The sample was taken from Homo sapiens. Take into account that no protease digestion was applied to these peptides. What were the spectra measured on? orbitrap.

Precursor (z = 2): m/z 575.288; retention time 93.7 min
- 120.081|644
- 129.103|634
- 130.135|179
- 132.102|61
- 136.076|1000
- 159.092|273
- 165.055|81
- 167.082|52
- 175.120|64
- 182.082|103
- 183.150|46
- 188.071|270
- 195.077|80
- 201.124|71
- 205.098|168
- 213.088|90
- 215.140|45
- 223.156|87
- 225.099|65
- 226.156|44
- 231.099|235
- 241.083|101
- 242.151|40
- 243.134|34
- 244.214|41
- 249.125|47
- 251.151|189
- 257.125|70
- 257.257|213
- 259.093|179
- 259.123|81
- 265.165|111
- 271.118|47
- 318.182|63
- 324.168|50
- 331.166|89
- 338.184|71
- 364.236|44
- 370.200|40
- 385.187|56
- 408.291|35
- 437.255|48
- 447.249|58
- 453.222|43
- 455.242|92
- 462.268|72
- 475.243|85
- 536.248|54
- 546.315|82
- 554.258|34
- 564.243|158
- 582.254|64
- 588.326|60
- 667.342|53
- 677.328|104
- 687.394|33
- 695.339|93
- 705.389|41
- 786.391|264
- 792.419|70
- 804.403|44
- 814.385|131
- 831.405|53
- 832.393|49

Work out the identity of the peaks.
205.098 y1, 318.182 y2, 455.242 y3, 705.389 y5, 792.419 y6, 259.093 b2, 582.254 b5, 695.339 b6, 832.393 b7, 241.083 b2-H2O, 564.243 b5-H2O, 677.328 b6-H2O, 814.385 b7-H2O, 231.099 a2, 554.258 a5, 667.342 a6, 804.403 a7, 324.168 int(VSH), 338.184 int(SHL), 364.236 int(LHL), 437.255 int(VSHL), 475.243 int(SHLH), 159.092 W immonium

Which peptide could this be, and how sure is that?
EEVSHLHLW
Confidence: secure
Close rivals: nothing close

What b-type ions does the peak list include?
b2, b5, b6 and b7.

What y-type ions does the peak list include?
y1, y2, y3, y5 and y6.